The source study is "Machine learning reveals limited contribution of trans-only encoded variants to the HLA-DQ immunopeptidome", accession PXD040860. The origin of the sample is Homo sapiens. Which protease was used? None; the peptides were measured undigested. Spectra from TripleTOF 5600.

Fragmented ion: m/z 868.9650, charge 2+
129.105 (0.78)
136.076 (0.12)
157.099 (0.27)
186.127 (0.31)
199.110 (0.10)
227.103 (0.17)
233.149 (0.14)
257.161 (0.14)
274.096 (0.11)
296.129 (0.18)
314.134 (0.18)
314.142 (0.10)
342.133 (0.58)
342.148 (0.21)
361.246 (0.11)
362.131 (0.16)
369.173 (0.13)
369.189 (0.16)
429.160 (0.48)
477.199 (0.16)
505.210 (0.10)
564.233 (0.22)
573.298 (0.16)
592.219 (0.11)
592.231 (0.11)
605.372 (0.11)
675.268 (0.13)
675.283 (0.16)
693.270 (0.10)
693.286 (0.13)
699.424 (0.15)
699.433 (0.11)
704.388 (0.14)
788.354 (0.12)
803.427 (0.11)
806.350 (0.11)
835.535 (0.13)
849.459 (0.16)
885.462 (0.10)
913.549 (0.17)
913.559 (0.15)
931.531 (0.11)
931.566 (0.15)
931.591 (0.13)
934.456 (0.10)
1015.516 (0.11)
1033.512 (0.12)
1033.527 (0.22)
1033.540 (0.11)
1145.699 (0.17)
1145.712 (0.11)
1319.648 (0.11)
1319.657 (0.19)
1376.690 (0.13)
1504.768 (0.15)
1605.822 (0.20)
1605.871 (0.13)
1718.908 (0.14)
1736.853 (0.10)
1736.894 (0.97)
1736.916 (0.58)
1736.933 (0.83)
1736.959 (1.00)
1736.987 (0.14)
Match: SPEDYTLKVSQAGKTL
Posterior probability: 99%
Also possible: none found
Mods: none
Calculated monoisotopic mass: 1735.8992 Da
Matched intensity: 40%
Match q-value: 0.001
Neutral mass: 1735.915 Da
Peak labels:
ion	m/z
precursor	1736.92
internal-PED	342.13
b4	429.16
a2	157.10
a5	564.23
b9	1033.53
b15	1605.82
b3	314.13
b3-H2O	296.13
y11	1145.70
y9-H2O	913.55
y9	931.57
b14	1504.77
y7	704.39
y2	233.15
internal-AGK	257.16
b13	1376.69
b6-H2O	675.27
b7-H2O	788.35
imm(Y)	136.08
b5	592.22
y3	361.25
b7	806.35
b15 2+	803.43
b12	1319.65
b9-H2O	1015.52
b8	934.46
b6	693.27